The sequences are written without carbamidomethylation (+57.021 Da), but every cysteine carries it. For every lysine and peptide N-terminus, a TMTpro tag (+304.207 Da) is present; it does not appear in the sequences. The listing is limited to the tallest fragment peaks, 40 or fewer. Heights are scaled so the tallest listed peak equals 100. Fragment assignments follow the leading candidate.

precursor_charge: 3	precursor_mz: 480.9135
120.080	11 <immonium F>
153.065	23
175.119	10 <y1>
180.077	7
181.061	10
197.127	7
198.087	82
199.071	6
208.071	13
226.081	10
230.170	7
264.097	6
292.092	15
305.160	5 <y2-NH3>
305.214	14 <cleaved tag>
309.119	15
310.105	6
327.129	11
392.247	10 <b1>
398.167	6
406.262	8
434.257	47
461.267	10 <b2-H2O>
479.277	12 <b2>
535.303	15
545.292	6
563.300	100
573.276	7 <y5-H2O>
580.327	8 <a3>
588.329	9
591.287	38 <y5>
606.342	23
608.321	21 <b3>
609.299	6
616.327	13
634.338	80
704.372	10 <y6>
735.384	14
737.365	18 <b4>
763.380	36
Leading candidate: SSEEIES[Dehydrated]AFR, probability 60%; else SSEEIE[Dehydrated]SAFR, probability 25%
The site of the modification is ambiguous.
Protein: Spectrin alpha chain, non-erythrocytic 1 (SPTAN1, Q13813)
Measured neutral mass: 1439.719 Da

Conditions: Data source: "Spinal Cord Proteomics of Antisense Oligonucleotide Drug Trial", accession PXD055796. Derived from Homo sapiens. Conditions of this sample: run type: fraction series; material: spinal cord tissue; extract: high-pH reversed-phase peptide fraction; fraction: 43. The peptides come from proteins digested with trypsin. Setup: Orbitrap Astral, HCD.